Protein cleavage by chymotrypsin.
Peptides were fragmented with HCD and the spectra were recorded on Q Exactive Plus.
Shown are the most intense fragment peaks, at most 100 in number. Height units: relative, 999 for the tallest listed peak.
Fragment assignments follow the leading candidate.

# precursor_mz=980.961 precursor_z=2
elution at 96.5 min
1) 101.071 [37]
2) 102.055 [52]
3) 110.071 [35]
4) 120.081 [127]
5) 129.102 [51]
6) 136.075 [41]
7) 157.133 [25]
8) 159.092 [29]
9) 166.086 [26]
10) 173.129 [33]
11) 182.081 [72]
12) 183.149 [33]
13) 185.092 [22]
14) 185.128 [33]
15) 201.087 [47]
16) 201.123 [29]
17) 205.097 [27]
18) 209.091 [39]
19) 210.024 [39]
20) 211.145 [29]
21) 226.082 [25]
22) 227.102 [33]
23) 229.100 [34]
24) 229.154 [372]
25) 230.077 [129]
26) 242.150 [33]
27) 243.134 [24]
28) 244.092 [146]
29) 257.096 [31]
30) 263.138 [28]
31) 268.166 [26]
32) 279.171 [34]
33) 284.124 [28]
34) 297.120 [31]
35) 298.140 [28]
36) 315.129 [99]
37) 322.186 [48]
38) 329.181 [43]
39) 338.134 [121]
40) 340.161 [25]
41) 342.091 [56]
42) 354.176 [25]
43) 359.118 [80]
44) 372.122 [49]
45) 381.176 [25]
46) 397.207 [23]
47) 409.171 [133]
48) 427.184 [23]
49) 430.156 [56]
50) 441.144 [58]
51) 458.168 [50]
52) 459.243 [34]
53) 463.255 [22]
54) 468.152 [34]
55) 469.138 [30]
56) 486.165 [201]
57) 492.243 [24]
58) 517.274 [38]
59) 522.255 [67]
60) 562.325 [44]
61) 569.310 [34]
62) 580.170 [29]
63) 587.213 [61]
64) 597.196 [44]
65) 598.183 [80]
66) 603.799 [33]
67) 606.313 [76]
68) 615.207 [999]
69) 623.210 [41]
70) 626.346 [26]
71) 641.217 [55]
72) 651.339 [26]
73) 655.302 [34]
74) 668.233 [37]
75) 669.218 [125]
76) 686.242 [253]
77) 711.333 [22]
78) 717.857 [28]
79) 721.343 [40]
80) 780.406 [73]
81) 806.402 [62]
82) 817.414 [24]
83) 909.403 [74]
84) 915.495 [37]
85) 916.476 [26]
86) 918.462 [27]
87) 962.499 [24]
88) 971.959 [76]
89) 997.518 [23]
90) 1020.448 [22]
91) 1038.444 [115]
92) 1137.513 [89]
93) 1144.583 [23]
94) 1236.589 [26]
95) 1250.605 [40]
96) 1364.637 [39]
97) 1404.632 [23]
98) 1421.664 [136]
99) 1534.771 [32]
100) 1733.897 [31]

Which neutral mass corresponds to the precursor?
By the relation M = (m/z − 1.00728) × 2, M is 1959.907 Da.

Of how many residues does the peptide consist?
17 residues.

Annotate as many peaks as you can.
y1 at 166.09 | y2 at 322.19 | y3 at 459.24 | y4 at 606.31 | y5 at 721.34 | y7 at 909.40 | y8 at 1038.44 | y9 at 1137.51 | y10 at 1250.61 | y11 at 1364.64 | y12 at 1421.66 | b2 at 227.10 | b4 at 427.18 | b7 at 711.33 | y8-H2O at 1020.45 | y12-NH3 at 1404.63 | b2-H2O at 209.09 | b3-H2O at 338.13 | b4-H2O at 409.17 | b5-H2O at 522.26 | b8-H2O at 806.40 | a1 at 102.06 | p-H2O²⁺ at 971.96 | internal ALG at 242.15 | internal PEA at 298.14 | imm H at 110.07 | imm F at 120.08

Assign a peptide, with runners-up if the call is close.
EPEALGNLVEGMDFHRF
Match probability: 99%

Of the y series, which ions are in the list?
y1, y2, y3, y4, y5, y7, y8, y9, y10, y11 and y12.

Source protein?
Calcium/calmodulin-dependent protein kinase type II subunit beta (CAMK2B, Q13554), residues 569 to 585; the same sequence is also encoded elsewhere (other genes: 1).